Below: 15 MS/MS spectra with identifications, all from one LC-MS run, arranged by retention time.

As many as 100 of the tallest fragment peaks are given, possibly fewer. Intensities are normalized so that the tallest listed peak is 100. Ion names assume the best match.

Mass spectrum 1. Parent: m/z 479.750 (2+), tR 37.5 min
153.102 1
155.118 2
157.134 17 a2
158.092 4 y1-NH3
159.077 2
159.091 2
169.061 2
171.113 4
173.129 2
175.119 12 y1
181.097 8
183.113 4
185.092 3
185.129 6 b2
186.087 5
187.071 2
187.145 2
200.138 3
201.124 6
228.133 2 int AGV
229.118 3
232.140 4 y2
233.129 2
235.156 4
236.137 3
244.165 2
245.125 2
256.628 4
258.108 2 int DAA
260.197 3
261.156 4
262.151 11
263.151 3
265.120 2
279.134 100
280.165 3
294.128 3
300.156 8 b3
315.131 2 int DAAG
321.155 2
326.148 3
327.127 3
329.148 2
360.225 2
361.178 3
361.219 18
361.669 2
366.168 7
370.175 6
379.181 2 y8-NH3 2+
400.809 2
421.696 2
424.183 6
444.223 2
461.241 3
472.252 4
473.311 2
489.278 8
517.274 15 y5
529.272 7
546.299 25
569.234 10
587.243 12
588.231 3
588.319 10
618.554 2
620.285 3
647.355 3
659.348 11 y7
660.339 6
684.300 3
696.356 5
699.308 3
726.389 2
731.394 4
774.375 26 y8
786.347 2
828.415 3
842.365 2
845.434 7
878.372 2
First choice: ALDAAGVEGR (prob. 0.99)
Calculated monoisotopic mass: 957.4880 Da

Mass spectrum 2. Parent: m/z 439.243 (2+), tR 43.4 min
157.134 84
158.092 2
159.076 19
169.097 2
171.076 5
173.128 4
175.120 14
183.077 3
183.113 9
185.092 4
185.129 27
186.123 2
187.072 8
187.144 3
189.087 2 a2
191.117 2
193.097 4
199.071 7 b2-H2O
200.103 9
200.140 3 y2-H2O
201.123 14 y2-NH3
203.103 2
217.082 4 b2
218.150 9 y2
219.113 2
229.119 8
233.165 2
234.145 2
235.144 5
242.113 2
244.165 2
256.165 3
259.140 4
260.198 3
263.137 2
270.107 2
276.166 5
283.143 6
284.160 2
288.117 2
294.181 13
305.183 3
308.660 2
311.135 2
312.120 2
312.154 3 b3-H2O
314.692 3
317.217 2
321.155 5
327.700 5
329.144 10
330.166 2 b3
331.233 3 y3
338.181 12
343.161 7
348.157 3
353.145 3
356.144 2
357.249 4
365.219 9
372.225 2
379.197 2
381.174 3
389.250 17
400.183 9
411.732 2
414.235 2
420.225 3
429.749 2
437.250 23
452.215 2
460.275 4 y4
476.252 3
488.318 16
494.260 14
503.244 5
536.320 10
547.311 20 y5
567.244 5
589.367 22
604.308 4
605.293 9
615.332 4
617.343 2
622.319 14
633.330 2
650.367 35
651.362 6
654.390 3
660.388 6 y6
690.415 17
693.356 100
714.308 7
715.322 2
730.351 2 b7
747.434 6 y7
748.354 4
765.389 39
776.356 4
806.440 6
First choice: ESLSEIAK picked at isotope +1 (prob. 0.90)
Calculated monoisotopic mass: 875.4600 Da

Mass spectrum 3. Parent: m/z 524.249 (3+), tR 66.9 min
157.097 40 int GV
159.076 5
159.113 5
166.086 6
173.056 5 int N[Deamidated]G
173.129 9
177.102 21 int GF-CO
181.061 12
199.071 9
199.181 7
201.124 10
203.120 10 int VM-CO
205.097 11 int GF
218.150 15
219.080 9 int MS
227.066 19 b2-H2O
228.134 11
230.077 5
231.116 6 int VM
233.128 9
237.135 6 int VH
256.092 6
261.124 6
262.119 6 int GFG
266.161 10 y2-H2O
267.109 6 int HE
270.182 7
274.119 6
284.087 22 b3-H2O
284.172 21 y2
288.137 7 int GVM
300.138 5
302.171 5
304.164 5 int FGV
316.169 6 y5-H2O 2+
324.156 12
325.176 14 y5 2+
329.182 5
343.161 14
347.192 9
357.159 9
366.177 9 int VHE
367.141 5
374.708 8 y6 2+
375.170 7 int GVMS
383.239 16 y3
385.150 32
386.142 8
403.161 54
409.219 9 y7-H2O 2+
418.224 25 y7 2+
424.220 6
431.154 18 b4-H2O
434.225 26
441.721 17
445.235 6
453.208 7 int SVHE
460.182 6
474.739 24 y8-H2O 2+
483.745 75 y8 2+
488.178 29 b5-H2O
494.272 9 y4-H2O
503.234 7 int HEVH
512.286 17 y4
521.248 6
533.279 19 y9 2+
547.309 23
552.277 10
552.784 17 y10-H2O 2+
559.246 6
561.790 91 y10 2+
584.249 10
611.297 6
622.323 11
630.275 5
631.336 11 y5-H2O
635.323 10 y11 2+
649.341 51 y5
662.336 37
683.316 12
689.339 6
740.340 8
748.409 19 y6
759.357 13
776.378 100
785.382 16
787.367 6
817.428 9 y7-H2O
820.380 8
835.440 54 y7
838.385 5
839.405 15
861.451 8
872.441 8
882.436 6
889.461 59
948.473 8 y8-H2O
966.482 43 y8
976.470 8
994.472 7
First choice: EN[Deamidated]GFGVMSVHEVHK (prob. 0.90)
Calculated monoisotopic mass: 1569.7246 Da

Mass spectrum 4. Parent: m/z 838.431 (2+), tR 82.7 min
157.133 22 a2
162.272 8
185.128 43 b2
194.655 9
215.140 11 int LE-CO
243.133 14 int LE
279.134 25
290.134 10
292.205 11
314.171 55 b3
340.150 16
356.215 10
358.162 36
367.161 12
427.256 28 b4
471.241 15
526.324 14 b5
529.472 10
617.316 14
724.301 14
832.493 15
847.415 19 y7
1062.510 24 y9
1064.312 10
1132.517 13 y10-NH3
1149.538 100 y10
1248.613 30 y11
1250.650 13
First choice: ALELVSSQTENENLK picked at isotope +1 (prob. 0.99)
Calculated monoisotopic mass: 1673.8472 Da

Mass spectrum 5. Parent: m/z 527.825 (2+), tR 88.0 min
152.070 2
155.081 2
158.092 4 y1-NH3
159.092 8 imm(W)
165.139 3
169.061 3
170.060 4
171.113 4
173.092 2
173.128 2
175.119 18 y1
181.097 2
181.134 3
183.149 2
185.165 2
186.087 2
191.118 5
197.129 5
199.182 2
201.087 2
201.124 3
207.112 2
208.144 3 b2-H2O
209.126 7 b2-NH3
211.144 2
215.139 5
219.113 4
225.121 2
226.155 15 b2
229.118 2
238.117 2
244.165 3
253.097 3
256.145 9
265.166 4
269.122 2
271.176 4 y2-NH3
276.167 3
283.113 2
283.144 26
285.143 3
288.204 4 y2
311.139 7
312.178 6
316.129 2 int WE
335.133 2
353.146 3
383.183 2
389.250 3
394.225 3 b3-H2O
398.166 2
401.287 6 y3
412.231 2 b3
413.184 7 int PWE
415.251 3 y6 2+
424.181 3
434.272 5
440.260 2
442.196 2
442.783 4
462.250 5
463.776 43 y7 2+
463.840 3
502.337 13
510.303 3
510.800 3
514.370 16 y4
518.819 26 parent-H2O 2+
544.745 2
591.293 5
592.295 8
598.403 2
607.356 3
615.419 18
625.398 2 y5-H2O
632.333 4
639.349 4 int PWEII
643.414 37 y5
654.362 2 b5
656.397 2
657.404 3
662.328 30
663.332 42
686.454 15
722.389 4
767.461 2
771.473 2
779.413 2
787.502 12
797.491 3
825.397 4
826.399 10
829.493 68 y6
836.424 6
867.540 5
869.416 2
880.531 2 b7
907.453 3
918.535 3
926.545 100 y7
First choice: KPWEIIIR (prob. 0.99)
Calculated monoisotopic mass: 1053.6335 Da

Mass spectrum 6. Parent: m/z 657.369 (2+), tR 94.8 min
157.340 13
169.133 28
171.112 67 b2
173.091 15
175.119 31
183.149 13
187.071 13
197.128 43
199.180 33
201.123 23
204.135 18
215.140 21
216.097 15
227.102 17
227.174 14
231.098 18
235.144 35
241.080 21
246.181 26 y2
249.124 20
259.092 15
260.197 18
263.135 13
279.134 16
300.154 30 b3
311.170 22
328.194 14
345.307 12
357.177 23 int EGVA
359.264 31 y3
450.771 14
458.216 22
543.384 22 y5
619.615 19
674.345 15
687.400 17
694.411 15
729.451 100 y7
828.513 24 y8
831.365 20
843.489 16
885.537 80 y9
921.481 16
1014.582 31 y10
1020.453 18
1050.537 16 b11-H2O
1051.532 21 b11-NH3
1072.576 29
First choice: GIEEGVAN[Deamidated]AILVK (prob. 0.98)
Calculated monoisotopic mass: 1312.7238 Da

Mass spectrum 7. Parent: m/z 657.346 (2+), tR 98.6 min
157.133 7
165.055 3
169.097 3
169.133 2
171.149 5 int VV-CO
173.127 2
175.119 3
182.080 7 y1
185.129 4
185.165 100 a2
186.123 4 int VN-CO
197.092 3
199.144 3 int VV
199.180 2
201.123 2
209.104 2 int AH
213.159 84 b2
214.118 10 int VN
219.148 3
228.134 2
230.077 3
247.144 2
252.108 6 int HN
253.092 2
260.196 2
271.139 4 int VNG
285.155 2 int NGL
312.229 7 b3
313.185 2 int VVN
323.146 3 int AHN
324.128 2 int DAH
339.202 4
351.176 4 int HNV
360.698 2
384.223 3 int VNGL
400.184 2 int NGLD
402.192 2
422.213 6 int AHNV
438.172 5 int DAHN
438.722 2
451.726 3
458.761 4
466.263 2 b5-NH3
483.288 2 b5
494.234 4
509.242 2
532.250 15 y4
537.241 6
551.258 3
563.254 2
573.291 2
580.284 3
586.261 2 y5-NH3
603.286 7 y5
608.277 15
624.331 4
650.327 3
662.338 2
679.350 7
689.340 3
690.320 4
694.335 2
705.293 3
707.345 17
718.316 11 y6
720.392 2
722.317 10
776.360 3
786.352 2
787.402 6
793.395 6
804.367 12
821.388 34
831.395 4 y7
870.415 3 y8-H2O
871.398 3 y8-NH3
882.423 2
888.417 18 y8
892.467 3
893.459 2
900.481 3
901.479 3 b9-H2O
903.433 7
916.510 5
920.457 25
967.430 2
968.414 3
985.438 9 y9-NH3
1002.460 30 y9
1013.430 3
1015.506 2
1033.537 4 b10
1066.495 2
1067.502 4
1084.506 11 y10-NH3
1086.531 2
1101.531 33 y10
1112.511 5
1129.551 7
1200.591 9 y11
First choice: LVVNGLDAHNVY (prob. 0.99)
Calculated monoisotopic mass: 1312.6776 Da

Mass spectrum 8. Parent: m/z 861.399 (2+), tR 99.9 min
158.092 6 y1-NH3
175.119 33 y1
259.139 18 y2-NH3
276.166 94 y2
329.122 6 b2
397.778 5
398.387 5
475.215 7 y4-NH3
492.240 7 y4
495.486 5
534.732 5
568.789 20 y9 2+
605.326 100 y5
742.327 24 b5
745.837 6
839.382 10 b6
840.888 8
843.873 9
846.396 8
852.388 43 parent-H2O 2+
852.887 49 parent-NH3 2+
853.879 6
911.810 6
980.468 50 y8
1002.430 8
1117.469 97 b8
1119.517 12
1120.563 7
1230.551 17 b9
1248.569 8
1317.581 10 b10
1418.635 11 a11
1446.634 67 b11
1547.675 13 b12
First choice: [Formyl]-WNQERPYDISETR (prob. 0.90)
Calculated monoisotopic mass: 1720.7805 Da

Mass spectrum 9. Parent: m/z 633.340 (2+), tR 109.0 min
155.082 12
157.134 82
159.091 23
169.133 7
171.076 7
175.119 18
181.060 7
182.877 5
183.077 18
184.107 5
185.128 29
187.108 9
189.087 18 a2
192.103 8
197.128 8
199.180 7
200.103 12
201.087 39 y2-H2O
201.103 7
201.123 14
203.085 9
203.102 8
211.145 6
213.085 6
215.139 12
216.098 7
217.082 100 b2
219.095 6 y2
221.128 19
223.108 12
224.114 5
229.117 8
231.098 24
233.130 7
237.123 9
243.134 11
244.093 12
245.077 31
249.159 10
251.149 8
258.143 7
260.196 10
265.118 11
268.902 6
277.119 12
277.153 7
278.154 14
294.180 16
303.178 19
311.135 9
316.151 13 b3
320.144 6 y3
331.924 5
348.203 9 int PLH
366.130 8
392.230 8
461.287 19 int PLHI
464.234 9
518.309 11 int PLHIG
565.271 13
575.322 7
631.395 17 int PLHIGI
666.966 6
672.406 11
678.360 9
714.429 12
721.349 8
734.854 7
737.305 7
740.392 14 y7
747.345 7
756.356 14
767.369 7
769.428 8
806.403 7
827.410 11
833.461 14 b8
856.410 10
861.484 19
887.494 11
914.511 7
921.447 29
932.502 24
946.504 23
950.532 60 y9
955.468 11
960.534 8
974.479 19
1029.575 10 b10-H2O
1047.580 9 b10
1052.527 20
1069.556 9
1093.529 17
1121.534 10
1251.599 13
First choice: TDVPLHIGITEA (prob. 0.99)
Calculated monoisotopic mass: 1264.6663 Da

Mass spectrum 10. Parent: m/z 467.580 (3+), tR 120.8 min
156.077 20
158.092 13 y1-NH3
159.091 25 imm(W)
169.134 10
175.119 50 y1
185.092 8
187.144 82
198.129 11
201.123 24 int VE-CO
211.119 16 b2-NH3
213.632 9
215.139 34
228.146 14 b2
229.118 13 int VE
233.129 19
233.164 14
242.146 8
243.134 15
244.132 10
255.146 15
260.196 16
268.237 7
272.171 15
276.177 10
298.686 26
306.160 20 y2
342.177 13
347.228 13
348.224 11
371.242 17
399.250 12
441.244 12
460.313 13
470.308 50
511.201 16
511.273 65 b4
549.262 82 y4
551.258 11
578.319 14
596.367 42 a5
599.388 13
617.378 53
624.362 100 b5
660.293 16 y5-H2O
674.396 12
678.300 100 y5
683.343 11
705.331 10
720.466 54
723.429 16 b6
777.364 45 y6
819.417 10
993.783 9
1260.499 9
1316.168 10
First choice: ARPWIVEGWMR (prob. 0.99)
Calculated monoisotopic mass: 1399.7183 Da

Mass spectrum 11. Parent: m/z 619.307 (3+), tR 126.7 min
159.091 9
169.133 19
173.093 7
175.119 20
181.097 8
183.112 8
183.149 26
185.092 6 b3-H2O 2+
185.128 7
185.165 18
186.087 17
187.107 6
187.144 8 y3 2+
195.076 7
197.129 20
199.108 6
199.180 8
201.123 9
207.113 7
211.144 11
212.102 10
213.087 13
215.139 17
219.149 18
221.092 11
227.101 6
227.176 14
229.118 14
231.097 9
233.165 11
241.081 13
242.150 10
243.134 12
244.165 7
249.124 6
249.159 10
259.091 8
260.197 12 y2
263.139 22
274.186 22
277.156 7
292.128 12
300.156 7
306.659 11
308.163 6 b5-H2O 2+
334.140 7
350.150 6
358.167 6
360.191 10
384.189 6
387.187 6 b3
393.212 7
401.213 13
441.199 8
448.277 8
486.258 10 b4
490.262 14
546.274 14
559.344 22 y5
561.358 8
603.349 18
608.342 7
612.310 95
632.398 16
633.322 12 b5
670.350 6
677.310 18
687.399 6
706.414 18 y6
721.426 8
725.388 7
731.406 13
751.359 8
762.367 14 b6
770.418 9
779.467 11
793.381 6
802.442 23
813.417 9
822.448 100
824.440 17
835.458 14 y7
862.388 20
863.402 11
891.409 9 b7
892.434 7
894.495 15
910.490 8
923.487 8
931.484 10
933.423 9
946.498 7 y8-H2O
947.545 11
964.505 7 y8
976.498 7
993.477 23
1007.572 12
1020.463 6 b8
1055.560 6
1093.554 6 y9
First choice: KEEVFEEEEFGELLK picked at isotope +1 (prob. 0.90)
Calculated monoisotopic mass: 1853.8935 Da
Probable second peptide in the scan: PVYWMGQATPIPNPER [z=3] - y1 (175.12), b2 (197.13), b3 (360.19), y3 (401.21), b4 (546.27), y5 (612.31), b5 (677.31), y7 (822.45), b7 (862.39), b8 (933.42)

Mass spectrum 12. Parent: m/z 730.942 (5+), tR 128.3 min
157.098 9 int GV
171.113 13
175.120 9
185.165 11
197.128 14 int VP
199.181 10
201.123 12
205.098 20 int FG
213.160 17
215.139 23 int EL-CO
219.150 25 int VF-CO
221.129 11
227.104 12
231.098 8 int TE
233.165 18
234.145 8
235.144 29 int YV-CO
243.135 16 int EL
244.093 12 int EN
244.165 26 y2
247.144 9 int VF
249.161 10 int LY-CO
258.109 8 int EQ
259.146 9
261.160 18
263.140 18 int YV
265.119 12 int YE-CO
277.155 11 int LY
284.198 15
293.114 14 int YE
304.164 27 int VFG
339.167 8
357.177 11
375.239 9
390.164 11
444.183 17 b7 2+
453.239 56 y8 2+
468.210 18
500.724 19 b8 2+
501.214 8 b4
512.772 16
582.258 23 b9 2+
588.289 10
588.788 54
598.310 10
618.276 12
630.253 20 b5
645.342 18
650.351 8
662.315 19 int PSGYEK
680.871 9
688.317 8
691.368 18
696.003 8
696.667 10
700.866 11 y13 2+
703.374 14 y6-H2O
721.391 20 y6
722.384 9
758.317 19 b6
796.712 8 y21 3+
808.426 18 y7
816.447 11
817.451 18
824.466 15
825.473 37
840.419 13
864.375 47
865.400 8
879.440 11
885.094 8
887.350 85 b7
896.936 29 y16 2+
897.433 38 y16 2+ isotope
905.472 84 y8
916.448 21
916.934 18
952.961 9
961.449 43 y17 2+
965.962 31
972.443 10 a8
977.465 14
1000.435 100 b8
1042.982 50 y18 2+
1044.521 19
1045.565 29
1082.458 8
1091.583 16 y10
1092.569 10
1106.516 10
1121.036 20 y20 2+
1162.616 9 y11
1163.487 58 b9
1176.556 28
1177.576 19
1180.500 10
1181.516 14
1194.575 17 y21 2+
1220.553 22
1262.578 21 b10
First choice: HFDTEQELYVFGVYENYDTHASVPSGYEKPK picked at isotope +1 (prob. 0.99)
Calculated monoisotopic mass: 3648.6685 Da

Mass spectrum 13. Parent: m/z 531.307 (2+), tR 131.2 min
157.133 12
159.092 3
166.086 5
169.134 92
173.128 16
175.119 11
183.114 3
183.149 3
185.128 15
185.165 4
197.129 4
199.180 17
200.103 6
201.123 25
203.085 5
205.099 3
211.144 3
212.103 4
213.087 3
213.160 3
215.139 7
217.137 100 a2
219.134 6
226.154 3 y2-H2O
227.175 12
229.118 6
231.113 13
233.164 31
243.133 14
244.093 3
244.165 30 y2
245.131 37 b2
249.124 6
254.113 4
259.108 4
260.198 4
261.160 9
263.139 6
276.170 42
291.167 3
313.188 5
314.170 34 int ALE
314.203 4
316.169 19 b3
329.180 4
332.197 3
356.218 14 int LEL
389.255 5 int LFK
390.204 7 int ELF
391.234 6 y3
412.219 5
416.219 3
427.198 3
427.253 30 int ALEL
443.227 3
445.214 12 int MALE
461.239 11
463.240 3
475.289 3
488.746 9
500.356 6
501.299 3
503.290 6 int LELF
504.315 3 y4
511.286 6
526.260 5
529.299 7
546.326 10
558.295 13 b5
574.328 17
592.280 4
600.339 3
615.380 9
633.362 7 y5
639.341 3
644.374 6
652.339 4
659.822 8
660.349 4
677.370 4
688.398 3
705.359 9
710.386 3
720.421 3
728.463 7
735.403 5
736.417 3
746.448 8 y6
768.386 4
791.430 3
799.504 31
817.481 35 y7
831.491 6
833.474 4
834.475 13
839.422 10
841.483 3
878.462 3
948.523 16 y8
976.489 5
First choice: IMALELFKP (prob. 0.99)
Calculated monoisotopic mass: 1060.5991 Da

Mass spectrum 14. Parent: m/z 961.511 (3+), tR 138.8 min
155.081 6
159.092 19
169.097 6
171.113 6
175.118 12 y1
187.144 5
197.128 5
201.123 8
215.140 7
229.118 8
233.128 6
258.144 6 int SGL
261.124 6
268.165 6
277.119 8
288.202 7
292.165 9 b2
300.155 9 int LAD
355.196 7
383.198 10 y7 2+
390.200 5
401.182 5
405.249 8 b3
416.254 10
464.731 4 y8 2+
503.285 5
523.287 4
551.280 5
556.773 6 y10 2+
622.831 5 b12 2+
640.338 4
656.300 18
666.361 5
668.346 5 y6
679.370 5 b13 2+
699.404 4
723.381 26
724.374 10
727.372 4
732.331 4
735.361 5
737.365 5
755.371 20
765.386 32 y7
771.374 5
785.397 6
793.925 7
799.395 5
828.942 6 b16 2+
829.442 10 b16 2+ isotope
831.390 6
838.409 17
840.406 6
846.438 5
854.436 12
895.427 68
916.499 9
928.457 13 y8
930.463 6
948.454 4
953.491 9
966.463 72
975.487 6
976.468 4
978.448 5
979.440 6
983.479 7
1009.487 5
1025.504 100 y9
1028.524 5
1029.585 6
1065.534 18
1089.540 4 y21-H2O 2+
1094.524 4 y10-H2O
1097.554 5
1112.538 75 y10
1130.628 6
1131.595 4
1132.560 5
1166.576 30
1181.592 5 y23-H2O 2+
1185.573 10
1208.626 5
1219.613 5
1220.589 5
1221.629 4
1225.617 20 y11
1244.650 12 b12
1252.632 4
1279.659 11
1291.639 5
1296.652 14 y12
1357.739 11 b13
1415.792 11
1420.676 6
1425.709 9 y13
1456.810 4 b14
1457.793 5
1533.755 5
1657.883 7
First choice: YKIPALADDSGLIVEAISPYPGVYSSR picked at isotope +1 (prob. 0.90)
Calculated monoisotopic mass: 2880.4909 Da

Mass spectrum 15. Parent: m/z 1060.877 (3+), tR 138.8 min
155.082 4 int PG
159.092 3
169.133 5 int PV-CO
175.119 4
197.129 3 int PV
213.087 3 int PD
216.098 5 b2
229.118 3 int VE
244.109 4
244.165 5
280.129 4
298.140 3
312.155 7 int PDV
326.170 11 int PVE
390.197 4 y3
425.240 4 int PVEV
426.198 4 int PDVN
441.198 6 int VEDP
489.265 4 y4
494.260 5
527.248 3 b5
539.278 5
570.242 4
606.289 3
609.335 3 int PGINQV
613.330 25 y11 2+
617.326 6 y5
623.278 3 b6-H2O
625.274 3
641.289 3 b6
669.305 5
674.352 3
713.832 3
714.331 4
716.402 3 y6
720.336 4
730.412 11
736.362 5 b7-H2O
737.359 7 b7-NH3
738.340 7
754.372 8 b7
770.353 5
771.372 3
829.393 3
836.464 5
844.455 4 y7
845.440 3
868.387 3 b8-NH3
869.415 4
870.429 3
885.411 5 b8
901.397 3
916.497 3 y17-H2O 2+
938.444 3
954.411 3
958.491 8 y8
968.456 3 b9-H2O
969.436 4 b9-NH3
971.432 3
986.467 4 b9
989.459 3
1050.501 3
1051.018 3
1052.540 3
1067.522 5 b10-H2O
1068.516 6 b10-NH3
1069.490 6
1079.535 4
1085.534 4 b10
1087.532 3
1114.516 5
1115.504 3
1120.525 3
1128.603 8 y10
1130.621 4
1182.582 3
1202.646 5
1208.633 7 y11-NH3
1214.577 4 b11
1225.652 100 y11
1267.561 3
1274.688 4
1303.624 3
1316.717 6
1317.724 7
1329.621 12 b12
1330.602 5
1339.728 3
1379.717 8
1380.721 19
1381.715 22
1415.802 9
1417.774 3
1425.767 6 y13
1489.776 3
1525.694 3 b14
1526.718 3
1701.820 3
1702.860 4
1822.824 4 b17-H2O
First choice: NTPDVNIMTVEDPVEVSIPGINQVQVNEK picked at isotope +2 (prob. 0.99)
Calculated monoisotopic mass: 3177.5864 Da

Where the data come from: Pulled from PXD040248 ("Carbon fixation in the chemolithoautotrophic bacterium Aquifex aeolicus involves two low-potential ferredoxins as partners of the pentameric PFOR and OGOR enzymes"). The sample originates from Aquifex aeolicus. Conditions of this sample: strain: VF5; material: cells; medium: SME mineral medium with thiosulfate under H2/CO2; time: late exponential phase; extract: total protein extract (5% SDS), S-Trap digestion. Cleaved with trypsin. Acquisition: HCD on Q Exactive.